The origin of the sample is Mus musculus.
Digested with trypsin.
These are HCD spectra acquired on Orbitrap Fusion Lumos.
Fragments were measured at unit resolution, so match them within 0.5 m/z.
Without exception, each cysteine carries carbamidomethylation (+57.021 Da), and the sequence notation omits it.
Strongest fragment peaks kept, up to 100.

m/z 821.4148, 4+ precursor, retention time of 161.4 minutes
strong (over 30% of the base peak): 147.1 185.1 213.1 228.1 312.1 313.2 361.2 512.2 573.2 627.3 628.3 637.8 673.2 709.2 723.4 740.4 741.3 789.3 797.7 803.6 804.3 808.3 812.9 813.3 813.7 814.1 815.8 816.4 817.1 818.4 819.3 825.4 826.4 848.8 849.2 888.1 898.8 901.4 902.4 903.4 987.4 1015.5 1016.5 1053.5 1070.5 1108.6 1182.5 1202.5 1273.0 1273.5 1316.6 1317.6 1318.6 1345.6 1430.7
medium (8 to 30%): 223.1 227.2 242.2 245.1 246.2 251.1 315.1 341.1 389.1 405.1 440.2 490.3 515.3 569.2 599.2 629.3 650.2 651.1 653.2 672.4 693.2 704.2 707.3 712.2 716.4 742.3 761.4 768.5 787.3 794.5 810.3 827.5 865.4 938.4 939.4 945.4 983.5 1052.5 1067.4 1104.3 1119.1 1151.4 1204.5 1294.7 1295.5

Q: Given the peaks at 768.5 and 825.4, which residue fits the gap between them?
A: The residue matching the gap of 56.9 is glycine (G), residue mass 57.0.

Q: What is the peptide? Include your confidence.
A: ALQSNILPFCDEVM(+15.99)QLLLENLGNENVHR 99%

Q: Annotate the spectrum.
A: 185.1 is b2; 312.1 is y2; 313.2 is b3; 627.3 is b6; 740.4 is b7; 768.5 is y6; 817.1 is prec-H2O++++; 825.4 is y7; 826.4 is y7 M+1; 898.8 is y15++; 938.4 is y8; 1052.5 is y9; 1070.5 is y18++; 1294.7 is y11

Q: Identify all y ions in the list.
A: y2, y6, y7, y8, y9, y11, y15 and y18.

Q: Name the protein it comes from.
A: Importin subunit beta-1 (Kpnb1, P70168), residues 680 to 707.

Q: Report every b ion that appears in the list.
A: b2, b3, b6 and b7.

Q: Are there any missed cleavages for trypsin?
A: None present.